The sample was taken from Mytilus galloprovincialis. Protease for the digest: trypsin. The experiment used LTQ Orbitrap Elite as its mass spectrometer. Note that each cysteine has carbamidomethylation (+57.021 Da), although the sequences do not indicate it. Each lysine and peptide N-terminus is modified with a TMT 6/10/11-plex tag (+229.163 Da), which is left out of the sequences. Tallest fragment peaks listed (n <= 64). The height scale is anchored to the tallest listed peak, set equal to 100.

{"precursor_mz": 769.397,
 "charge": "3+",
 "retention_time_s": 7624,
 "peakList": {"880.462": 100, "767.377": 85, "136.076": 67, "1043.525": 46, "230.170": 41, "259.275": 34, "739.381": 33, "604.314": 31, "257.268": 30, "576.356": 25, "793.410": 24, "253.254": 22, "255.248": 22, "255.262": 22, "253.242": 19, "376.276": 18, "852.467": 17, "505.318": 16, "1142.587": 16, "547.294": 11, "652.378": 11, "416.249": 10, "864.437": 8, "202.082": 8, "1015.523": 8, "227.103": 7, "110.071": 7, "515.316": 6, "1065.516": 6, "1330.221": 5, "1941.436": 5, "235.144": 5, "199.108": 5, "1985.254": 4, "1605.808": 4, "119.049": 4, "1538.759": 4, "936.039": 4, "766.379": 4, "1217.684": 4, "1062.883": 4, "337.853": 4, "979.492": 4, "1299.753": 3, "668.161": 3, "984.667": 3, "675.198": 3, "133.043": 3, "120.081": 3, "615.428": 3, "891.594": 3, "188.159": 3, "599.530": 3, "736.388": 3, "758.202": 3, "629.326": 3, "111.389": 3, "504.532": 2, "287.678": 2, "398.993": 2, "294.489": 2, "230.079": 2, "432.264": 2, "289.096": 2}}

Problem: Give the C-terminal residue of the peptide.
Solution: Lysine, symbol K.

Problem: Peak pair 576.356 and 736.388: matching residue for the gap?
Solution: A difference of 160.032 is observed; it matches cysteine (C) with carbamidomethylation, residue mass 160.031.

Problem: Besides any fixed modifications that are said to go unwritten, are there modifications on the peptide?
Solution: No, there is none to report.

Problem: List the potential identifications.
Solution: TTDGYLYVVSNAGCAEK
Posterior probability: 99%

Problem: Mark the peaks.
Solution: 880.462 (b6), 767.377 (b5), 136.076 (imm. Y), 1043.525 (b7), 230.170 (intact tag), 739.381 (a5), 604.314 (b4), 576.356 (y3), 793.410 (y5), 376.276 (y1), 852.467 (a6), 505.318 (y2), 1142.587 (b8), 547.294 (b3), 864.437 (y6), 202.082 (int. SN), 1015.523 (a7), 1065.516 (y8), 979.492 (y16-H2O^2), 133.043 (imm. C(cam)), 736.388 (y4), 432.264 (b2), 289.096 (int. AGC)

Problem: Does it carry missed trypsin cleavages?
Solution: No missed sites.

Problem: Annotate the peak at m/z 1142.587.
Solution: That's b8 at m/z 1142.587, in other words the first 8 residues (TTDGYLYV), charge 1+.

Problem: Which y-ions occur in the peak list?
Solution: y1, y2, y3, y4, y5, y6 and y8.